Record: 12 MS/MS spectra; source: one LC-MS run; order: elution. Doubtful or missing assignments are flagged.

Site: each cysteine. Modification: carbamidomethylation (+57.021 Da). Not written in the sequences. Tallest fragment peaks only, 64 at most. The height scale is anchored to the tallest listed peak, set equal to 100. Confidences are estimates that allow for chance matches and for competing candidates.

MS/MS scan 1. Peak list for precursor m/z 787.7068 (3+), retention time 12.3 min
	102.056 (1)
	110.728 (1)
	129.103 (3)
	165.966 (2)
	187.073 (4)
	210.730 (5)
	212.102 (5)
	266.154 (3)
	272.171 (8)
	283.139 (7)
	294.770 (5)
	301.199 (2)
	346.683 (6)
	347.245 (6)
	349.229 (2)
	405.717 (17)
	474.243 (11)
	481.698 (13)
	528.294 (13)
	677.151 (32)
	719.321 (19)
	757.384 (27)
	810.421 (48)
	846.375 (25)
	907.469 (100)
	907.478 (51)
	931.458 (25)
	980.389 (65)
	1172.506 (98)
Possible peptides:
1. RPIDEEDTTDPNAPPGQGPQAR: 0.60
2. none of these: 0.40
Matched peaks: 102.056 -> imm. E, 212.102 -> int(PN), 283.139 -> int(PNA), 349.229 -> b_3-H2O, 405.717 -> y_8++, 528.294 -> y_5, 719.321 -> b_13-NH3++, 810.421 -> y_8, 907.478 -> y_9, 1172.506 -> b_10

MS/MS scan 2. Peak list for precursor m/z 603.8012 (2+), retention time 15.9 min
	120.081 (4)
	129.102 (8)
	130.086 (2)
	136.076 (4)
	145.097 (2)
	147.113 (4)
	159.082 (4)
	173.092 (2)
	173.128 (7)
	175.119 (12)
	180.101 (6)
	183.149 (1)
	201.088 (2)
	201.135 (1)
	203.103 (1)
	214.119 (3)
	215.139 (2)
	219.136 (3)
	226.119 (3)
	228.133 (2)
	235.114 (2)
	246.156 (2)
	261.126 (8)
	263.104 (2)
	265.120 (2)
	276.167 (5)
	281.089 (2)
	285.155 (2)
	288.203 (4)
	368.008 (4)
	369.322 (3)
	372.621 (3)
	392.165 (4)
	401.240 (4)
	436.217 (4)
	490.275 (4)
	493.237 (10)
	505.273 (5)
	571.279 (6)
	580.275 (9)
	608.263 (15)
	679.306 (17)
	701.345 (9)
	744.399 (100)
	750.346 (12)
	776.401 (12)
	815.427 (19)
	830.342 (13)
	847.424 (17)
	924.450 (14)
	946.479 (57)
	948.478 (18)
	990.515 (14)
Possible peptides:
1. LM[Oxidation]MAPGVSASAR: 0.90
Matched peaks: 175.119 -> y_1, 226.119 -> int(APG), 246.156 -> y_2, 261.126 -> b_2, 392.165 -> b_3, 744.399 -> y_8, 946.479 -> y_10

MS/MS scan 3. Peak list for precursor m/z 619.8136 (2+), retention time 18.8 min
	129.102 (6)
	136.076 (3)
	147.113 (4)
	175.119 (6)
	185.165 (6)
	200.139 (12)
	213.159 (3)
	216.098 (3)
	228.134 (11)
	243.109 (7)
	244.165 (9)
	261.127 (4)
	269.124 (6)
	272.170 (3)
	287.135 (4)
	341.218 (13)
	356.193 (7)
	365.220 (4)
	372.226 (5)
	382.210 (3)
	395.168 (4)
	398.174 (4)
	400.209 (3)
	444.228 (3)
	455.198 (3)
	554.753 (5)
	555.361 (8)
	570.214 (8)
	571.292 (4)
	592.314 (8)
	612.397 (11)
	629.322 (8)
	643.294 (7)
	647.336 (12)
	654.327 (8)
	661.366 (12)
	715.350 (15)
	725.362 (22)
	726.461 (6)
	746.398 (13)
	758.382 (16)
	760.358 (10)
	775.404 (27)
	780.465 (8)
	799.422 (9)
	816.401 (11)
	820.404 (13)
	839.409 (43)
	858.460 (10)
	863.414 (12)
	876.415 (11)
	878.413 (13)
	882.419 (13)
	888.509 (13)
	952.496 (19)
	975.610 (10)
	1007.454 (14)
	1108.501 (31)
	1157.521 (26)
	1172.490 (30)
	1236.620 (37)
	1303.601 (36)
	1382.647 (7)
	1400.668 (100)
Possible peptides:
1. AGSALNAM[Oxidation]AAAFK: 0.90
Matched peaks: 129.102 -> y_1-H2O, 147.113 -> y_1, 216.098 -> b_3, 269.124 -> b_4-H2O, 287.135 -> b_4, 365.220 -> y_3, 382.210 -> b_5-H2O, 654.327 -> y_6, 661.366 -> y_7-CH4SO, 725.362 -> y_7, 839.409 -> y_8, 952.496 -> y_9

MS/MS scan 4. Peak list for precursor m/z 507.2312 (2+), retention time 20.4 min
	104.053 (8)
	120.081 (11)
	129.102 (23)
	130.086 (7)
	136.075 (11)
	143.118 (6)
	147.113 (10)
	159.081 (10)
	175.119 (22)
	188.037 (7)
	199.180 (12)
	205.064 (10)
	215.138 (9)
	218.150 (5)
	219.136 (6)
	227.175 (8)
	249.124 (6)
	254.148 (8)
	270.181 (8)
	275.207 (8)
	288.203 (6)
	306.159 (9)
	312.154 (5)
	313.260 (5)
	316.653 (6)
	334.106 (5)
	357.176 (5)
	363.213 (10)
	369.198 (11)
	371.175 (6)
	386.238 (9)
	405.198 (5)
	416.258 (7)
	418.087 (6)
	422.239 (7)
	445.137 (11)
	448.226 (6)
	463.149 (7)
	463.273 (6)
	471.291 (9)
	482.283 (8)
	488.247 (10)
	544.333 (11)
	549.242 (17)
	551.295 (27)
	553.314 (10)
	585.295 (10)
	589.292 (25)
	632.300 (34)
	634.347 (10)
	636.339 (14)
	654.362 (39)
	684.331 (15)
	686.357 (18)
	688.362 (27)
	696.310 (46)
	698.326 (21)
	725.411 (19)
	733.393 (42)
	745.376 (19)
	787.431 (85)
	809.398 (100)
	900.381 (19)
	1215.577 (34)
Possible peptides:
1. GM[Oxidation]IFNEMR: 0.99
Matched peaks: 104.053 -> imm. M, 120.081 -> imm. F, 175.119 -> y_1, 205.064 -> b_2, 254.148 -> b_3-CH4SO, 306.159 -> y_2, 405.198 -> y_6++, 549.242 -> y_4, 696.310 -> y_5, 809.398 -> y_6

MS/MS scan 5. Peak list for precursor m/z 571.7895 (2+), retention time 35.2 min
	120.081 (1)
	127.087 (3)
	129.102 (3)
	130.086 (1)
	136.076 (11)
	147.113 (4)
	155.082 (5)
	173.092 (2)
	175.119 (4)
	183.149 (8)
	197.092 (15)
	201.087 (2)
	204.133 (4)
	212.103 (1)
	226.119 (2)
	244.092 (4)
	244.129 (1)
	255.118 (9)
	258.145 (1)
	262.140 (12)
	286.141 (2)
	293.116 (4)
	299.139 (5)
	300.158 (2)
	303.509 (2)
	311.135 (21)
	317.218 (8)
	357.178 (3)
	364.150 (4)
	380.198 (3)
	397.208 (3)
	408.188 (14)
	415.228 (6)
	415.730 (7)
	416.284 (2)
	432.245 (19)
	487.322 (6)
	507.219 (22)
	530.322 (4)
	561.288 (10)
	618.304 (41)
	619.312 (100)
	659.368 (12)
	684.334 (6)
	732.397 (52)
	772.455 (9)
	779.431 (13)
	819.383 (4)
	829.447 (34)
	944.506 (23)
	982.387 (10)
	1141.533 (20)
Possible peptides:
1. EAYYEAVLGK: 0.90
Matched peaks: 129.102 -> y_1-H2O, 130.086 -> y_1-NH3, 136.076 -> imm. Y, 147.113 -> y_1, 173.092 -> a_2, 201.087 -> b_2, 204.133 -> y_2, 317.218 -> y_3, 364.150 -> b_3, 416.284 -> y_4, 487.322 -> y_5, 779.431 -> y_7

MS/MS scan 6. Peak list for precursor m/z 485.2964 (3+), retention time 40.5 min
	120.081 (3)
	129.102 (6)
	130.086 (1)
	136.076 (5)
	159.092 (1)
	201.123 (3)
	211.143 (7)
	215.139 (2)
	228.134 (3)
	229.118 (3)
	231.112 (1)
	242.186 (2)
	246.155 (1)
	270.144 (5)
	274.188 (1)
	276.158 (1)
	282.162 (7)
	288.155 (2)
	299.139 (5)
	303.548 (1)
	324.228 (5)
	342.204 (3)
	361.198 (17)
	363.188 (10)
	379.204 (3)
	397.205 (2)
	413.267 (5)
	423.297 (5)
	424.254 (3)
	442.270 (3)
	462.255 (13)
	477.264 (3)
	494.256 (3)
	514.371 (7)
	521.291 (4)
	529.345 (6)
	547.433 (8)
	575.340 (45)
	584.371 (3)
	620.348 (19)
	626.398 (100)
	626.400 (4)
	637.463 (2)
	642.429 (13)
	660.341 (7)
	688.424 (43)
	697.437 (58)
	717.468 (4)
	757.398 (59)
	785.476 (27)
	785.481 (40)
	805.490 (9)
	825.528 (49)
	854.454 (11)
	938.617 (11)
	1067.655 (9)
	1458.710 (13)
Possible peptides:
1. SSLVEIKAPGIIAR: 0.99
Matched peaks: 246.155 -> y_2, 270.144 -> b_3-H2O, 288.155 -> b_3, 342.204 -> int(LVE), 413.267 -> y_8++, 529.345 -> y_5, 626.398 -> y_6, 697.437 -> y_7, 825.528 -> y_8, 938.617 -> y_9, 1067.655 -> y_10

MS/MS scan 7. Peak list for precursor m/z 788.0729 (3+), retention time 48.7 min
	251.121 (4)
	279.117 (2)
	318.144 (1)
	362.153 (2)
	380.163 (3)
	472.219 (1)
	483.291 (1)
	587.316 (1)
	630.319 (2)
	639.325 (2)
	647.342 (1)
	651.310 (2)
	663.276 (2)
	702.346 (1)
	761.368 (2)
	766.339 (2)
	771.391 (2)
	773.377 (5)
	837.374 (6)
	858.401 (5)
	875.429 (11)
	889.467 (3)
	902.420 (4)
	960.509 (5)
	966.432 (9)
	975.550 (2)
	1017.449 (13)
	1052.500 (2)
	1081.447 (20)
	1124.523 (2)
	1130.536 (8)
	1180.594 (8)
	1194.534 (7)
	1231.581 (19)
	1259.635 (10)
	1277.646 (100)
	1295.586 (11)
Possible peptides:
1. VIAQAYDNPIPGYATPTTSNLR: 0.90
Matched peaks: 318.144 -> int(PGY), 483.291 -> b_5, 630.319 -> y_12-H2O++, 639.325 -> y_12++, 771.391 -> y_7-NH3, 858.401 -> b_8-NH3, 875.429 -> b_8, 889.467 -> y_8, 960.509 -> y_9, 1180.594 -> y_11, 1259.635 -> y_12-H2O, 1277.646 -> y_12
Probably co-isolated: MFTLDEADEM[Oxidation]LSR, 2+, precursor 787.35. Ions: 279.117 -> b_2, 380.163 -> b_3, 651.310 -> y_5, 766.339 -> y_6, 837.374 -> y_7, 1081.447 -> y_9, 1194.534 -> y_10

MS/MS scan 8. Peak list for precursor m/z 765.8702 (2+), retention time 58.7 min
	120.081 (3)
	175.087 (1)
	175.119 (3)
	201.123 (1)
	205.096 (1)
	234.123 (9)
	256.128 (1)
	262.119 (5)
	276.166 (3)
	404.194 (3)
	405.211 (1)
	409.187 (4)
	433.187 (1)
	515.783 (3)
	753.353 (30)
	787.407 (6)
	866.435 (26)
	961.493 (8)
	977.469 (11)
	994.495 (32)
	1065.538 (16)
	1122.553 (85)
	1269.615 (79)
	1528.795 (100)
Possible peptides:
1. NFFGAQINSFETR: 0.99
Matched peaks: 120.081 -> imm. F, 175.119 -> y_1, 205.096 -> int(FG), 234.123 -> a_2, 262.119 -> b_2, 276.166 -> y_2, 404.194 -> int(FGAQ), 405.211 -> y_3, 409.187 -> b_3, 753.353 -> y_6, 866.435 -> y_7, 977.469 -> y_8-NH3, 994.495 -> y_8, 1065.538 -> y_9, 1122.553 -> y_10, 1269.615 -> y_11

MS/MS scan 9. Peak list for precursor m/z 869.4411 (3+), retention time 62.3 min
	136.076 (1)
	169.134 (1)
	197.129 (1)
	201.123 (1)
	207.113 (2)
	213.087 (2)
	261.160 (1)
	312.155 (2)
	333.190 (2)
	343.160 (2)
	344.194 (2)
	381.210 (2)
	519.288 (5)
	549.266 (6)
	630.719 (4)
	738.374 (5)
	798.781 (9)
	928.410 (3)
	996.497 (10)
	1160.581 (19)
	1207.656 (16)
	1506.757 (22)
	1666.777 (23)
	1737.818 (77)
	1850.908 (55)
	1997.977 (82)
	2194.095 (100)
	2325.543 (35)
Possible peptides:
1. ISPDPVFLACPSDSTGGIYAINRR: 0.90
Matched peaks: 136.076 -> imm. Y, 169.134 -> int(PV-CO), 197.129 -> int(PV), 201.123 -> b_2, 213.087 -> int(PD), 261.160 -> int(FL), 312.155 -> int(DPV), 344.194 -> int(PVF), 738.374 -> b_7-H2O, 1207.656 -> y_11, 1506.757 -> y_14, 1666.777 -> y_15, 1737.818 -> y_16, 1850.908 -> y_17, 1997.977 -> y_18, 2194.095 -> y_20

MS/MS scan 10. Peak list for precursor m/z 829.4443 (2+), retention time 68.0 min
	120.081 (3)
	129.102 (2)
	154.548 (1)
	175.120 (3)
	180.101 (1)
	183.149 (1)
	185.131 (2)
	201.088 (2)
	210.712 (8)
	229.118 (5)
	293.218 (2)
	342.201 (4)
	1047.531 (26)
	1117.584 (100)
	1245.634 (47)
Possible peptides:
1. LDLAQAESVSELVGAR: 0.90
Matched peaks: 175.120 -> y_1, 201.088 -> int(AE), 229.118 -> b_2, 342.201 -> b_3, 1117.584 -> y_11, 1245.634 -> y_12

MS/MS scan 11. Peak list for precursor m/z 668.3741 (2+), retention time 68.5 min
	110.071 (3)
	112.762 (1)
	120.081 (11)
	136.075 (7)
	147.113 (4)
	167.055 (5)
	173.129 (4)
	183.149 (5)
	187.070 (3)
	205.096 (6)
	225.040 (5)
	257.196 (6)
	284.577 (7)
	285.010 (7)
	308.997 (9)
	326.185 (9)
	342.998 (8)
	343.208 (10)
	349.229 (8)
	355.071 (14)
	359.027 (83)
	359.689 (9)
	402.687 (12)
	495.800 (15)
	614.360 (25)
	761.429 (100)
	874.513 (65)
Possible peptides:
1. GFGTVIFGTIPAR: 0.90
Matched peaks: 120.081 -> imm. F, 205.096 -> b_2, 326.185 -> y_3-NH3, 343.208 -> y_3, 614.360 -> y_6, 761.429 -> y_7, 874.513 -> y_8

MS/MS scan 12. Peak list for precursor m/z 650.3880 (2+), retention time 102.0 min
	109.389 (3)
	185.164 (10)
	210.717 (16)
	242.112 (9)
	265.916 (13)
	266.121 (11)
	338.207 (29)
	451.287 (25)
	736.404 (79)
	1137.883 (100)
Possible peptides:
1. [Gln->pyro-Glu]-QLLLLYAQGVAK: 0.90
Matched peaks: 338.207 -> b_3, 451.287 -> b_4, 736.404 -> y_7

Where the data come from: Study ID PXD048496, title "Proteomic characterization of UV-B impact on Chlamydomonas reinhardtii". The sample under study is from Chlamydomonas reinhardtii. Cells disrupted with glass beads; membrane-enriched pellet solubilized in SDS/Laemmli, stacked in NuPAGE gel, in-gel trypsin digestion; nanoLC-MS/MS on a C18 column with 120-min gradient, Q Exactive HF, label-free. Digest: trypsin. Measured on Q Exactive HF.